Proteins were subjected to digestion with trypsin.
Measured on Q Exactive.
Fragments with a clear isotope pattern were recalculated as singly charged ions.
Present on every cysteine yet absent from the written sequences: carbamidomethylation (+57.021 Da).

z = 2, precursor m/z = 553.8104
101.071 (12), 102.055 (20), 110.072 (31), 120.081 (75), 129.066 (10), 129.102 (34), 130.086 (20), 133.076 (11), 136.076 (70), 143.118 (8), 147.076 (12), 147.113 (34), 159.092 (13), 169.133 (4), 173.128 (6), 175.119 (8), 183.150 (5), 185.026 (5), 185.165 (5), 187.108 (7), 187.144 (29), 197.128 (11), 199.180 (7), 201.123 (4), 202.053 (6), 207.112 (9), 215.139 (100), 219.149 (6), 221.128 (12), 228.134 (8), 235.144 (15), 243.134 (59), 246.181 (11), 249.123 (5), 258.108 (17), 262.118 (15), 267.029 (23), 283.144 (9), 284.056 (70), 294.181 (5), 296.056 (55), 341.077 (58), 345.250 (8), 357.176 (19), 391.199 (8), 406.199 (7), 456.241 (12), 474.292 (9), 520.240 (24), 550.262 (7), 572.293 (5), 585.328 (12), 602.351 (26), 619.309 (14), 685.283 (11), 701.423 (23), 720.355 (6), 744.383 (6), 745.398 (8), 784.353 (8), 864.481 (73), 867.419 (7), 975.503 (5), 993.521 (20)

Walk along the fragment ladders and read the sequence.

The 2+ precursor at m/z 553.8104 corresponds to a neutral mass of 1105.606 Da.

For the y series, read from the C-terminus and start from water plus a proton (19.018):
y1 147.113: +128.095 = K
y2 246.181: +99.068 = V
y3 345.250: +99.069 = V
y4 474.292: +129.042 = E
y5 602.351: +128.059 = Q
y6 701.423: +99.072 = V
y7 864.481: +163.058 = Y
y8 993.521: +129.040 = E
From the last y ion up to MH+: 113.09 = L/I

b series (read from the N-terminus; start 1.007, a proton):
b2 243.134: +242.127 = possibly E + L/I, or K + N
b3 406.199: +163.065 = Y

LEYVQEVVK matches; calculated mass 1105.602 Da. The steps do not tell L from I, so the letters chosen there are not shown by the ladders.

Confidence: 99%
Peak assignments:
| m/z | ion |
|---|---|
| 215.139 | a2 |
| 864.481 | y7 |
| 136.076 | Y immonium |
| 243.134 | b2 |
| 129.102 | y1-H2O |
| 147.113 | y1 |
| 602.351 | y5 |
| 520.240 | internal EYVQ |
| 701.423 | y6 |
| 102.055 | E immonium |
| 130.086 | y1-NH3 |
| 993.521 | y8 |
| 357.176 | internal VQE |
| 585.328 | y5-NH3 |
| 101.071 | Q immonium |
| 246.181 | y2 |
| 474.292 | y4 |
| 345.250 | y3 |
| 391.199 | internal YVQ |
| 406.199 | b3 |